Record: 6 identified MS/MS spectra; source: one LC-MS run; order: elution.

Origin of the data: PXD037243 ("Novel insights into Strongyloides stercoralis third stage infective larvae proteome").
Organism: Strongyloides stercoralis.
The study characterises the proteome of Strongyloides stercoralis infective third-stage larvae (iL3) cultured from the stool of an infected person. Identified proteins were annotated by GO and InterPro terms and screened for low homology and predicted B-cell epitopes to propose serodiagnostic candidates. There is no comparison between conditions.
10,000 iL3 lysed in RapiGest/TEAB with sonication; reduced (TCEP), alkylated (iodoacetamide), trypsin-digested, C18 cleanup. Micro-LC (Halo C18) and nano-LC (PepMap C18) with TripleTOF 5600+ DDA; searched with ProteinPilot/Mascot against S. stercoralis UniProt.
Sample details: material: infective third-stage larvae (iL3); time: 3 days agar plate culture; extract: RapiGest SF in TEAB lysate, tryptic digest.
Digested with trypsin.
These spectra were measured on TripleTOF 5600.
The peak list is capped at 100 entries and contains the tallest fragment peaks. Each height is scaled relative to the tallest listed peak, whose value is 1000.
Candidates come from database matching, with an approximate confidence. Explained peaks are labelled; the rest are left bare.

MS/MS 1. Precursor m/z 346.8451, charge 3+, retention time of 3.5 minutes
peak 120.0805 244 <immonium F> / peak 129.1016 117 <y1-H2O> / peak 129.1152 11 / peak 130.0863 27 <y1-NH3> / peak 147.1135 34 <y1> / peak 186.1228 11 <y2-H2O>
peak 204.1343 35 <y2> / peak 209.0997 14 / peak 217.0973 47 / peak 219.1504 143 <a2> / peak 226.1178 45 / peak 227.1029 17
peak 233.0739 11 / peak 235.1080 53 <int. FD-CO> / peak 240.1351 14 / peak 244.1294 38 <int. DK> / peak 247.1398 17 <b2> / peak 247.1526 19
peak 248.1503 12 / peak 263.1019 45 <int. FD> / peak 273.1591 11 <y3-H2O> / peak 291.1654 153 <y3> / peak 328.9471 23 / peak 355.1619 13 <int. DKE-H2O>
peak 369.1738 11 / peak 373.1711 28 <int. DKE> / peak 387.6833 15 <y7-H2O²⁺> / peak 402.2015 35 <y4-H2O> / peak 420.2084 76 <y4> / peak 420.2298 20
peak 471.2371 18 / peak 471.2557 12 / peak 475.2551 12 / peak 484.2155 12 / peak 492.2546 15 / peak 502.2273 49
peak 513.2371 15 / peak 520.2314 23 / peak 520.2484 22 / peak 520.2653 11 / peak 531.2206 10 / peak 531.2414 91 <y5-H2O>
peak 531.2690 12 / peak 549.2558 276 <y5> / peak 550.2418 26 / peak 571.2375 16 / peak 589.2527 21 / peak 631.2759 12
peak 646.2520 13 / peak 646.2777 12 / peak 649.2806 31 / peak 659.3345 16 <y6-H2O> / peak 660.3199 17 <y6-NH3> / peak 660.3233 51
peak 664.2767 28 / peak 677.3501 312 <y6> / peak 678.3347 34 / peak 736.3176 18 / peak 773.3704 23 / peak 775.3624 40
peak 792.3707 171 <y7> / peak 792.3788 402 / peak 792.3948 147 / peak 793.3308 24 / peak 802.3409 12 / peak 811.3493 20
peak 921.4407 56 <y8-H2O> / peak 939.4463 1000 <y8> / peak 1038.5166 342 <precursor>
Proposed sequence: VFDKEESGK
Assignment confidence: 99%
Alternatives: nothing close
Error: +10.1 ppm | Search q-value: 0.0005 | Species: Strongyloides stercoralis

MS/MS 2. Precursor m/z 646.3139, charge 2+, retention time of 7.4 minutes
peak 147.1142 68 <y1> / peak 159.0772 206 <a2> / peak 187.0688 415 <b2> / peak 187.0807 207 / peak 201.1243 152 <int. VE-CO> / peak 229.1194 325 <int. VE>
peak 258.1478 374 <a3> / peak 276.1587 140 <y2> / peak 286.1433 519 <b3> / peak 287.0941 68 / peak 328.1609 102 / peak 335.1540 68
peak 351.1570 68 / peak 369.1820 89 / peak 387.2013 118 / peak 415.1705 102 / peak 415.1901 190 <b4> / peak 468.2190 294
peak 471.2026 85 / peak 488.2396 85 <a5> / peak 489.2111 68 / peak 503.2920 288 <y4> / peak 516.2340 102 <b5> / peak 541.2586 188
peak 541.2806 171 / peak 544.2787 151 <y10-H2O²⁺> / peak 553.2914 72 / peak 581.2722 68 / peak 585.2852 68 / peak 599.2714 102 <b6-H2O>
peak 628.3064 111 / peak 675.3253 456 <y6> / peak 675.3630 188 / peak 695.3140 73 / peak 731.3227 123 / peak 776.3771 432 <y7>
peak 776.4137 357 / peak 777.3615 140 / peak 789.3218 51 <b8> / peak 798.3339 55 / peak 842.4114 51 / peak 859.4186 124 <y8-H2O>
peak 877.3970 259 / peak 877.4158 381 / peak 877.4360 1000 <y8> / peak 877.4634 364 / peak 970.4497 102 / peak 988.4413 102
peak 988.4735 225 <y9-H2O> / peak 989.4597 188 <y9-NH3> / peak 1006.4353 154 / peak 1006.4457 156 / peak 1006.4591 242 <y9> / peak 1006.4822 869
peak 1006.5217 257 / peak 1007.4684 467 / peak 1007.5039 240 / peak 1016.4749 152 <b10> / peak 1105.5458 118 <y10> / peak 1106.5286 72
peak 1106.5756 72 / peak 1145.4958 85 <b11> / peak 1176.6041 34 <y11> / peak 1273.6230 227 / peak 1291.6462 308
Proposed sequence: DAVETTGDNIEK
Assignment confidence: 99%
Alternatives: nothing close
Error: +14.9 ppm | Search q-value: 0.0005 | Species: Strongyloides stercoralis

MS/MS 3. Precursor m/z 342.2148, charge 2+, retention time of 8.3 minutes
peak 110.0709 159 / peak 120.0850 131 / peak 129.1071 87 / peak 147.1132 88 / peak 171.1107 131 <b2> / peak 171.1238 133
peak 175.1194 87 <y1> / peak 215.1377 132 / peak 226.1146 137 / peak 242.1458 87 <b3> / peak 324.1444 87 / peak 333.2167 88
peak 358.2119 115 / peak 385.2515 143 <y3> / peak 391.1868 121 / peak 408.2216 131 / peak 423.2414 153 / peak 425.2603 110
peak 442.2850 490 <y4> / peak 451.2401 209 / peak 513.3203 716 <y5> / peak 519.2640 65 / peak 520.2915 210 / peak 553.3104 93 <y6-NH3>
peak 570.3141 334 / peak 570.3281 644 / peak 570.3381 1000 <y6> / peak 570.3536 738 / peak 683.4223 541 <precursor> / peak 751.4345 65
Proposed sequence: LGAGPLR
Assignment confidence: 99%
Alternatives: nothing close
Error: +3.6 ppm | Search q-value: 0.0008 | Species: Strongyloides stercoralis

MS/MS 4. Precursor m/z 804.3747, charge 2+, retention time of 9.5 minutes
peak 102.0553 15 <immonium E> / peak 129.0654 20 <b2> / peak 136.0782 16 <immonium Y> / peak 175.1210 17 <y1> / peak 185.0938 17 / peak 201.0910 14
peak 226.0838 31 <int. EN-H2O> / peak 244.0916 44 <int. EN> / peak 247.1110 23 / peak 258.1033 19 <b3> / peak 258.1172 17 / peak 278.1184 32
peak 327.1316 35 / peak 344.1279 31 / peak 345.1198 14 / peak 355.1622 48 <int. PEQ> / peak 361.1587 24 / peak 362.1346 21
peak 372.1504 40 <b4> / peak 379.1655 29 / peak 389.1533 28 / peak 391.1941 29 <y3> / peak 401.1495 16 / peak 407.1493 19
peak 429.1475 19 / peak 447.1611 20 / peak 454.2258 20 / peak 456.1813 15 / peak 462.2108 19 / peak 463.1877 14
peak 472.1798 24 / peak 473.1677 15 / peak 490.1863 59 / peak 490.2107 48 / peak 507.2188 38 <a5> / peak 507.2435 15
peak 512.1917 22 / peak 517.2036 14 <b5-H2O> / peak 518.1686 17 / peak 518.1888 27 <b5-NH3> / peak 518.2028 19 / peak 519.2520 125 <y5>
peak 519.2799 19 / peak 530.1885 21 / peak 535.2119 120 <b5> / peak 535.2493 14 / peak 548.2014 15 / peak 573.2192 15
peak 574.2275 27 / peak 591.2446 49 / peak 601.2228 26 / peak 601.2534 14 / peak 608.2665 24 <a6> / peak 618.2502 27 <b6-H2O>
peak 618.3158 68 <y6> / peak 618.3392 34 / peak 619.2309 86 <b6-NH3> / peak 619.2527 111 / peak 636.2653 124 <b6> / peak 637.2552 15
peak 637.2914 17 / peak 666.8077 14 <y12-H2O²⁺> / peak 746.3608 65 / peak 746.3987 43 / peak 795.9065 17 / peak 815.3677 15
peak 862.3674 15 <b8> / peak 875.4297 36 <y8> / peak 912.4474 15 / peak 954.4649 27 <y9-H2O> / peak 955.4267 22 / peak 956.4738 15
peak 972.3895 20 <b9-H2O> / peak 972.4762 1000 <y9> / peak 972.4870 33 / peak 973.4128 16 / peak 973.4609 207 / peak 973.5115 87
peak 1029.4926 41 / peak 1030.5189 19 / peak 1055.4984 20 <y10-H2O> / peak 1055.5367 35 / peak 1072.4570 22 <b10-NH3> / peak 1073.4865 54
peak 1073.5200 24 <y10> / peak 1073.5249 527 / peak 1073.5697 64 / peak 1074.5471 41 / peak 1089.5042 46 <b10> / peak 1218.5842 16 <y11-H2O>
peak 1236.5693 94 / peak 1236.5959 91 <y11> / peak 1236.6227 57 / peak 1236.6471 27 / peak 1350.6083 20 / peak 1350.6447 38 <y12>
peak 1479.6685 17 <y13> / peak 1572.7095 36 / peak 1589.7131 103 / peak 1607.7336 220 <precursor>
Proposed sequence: GAENYTPEQVGASER
Assignment confidence: 99%
Alternatives: nothing close
Error: +7.8 ppm | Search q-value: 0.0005

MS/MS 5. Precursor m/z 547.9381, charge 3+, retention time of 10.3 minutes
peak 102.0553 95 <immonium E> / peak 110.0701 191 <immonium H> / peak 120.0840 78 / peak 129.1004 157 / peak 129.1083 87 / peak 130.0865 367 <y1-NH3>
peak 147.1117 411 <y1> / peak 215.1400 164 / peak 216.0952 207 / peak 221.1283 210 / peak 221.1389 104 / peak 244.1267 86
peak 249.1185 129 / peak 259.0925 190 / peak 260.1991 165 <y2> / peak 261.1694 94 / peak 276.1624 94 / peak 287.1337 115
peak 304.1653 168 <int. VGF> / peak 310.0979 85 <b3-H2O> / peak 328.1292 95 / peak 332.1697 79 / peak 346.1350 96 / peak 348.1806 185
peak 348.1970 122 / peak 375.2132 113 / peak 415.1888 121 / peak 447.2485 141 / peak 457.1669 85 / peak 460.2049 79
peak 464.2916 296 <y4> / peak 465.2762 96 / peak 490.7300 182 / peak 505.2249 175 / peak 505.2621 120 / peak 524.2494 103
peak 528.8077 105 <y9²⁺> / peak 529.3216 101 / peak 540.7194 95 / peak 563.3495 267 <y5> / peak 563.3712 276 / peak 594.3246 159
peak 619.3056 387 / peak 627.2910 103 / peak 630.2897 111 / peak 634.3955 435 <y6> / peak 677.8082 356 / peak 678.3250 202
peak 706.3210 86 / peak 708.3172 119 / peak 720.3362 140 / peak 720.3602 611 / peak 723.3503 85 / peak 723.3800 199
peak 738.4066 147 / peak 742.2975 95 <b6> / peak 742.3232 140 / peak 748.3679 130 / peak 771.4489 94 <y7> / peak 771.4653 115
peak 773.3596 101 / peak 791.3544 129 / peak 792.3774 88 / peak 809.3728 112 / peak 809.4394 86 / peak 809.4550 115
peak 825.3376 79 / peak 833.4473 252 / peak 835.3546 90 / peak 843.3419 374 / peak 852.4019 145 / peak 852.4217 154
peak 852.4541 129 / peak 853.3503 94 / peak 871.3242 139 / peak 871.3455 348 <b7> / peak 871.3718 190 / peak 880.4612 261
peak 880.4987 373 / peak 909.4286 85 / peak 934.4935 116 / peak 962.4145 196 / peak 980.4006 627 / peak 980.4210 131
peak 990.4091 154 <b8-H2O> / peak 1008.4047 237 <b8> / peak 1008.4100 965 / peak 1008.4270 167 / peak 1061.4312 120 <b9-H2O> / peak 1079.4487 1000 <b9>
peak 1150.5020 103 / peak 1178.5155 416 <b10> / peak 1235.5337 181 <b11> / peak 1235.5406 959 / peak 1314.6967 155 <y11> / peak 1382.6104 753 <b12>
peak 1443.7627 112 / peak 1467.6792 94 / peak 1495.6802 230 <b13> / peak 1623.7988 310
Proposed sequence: (pyro)-QSEEEREHAVGFIK
Assignment confidence: 99%
Alternatives: nothing close
Error: +7.9 ppm | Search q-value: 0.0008

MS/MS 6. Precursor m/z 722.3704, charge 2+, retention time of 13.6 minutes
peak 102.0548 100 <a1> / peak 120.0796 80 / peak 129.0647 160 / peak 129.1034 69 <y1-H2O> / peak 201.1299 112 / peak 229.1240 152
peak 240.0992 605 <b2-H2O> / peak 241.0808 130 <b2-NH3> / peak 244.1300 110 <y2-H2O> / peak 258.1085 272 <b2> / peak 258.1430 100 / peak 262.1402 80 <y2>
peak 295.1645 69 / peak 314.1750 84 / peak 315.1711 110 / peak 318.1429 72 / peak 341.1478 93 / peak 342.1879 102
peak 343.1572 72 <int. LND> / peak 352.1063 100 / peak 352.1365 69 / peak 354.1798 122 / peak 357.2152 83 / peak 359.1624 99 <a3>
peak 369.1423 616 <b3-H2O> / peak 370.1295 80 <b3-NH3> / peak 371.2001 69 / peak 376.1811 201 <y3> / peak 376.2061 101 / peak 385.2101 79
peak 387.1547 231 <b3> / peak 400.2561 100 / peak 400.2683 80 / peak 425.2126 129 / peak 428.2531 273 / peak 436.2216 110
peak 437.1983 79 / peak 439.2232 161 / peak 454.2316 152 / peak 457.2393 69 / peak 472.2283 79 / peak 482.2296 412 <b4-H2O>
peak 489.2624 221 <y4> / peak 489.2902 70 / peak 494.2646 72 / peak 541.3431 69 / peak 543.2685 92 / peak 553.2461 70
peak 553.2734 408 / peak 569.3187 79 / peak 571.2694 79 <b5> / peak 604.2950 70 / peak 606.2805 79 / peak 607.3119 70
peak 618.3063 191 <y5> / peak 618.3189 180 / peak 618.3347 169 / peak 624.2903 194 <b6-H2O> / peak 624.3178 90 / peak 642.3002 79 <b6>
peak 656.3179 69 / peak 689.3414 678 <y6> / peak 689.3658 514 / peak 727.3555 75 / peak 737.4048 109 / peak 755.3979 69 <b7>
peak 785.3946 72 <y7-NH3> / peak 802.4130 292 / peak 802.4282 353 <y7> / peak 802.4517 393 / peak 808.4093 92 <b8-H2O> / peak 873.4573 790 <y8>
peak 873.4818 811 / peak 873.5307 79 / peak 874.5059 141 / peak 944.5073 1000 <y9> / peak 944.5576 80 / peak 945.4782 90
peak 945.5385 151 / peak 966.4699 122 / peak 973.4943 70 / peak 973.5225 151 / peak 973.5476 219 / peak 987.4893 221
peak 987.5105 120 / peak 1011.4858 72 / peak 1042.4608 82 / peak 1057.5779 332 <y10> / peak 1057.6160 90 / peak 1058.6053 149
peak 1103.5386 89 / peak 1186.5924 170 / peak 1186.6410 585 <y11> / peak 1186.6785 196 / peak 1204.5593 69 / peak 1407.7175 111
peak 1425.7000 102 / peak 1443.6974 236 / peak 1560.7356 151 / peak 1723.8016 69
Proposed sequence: EQELAAIAELNDK
Assignment confidence: 99%
Alternatives: nothing close
Error: +0.7 ppm | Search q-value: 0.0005 | Species: Strongyloides stercoralis